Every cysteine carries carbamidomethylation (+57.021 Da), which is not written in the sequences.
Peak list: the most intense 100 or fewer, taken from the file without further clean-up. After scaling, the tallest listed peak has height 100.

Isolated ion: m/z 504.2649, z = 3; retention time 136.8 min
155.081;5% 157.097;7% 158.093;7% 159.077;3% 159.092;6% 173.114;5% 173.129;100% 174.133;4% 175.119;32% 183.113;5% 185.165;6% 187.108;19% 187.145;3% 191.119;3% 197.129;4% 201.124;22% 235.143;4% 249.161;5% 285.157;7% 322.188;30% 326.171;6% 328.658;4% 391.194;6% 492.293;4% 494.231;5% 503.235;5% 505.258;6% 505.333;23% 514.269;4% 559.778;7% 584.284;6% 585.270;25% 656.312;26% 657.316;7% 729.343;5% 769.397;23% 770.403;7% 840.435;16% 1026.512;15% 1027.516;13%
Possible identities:
* SIGVQWALAGHSER | high
Elemental formula: C66H103N21O20
Share of listed intensity explained: 67%
Bond coverage: 8 of 13
Precursor neutral mass: 1509.773 Da
Order taken from the database: S1-I2, G3-Q5, G10-H11, S12-E13
Ions assigned:
157.097: GV internal
158.093: y(1)-NH3
159.092: Imm-W
173.129: a(2)
174.133: a(2) iso1
175.119: y(1)
183.113: b(2)-H2O
201.124: b(2)
285.157: GVQ internal
328.658: y(6)^2
391.194: y(3)
585.270: y(5)
656.312: y(6)
657.316: y(6) iso1
769.397: y(7)
770.403: y(7) iso1
840.435: y(8)
1026.512: y(9)
1027.516: y(9) iso1

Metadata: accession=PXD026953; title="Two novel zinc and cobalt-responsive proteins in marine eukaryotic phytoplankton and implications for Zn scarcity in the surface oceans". The sample: organism: Thalassiosira pseudonana; strain: CCMP1335; material: whole cells; treatment: cobalt added (no zinc); time: log phase; medium: EDTA-buffered trace metal seawater medium. Protein digestion was performed with trypsin. The data come from Q Exactive.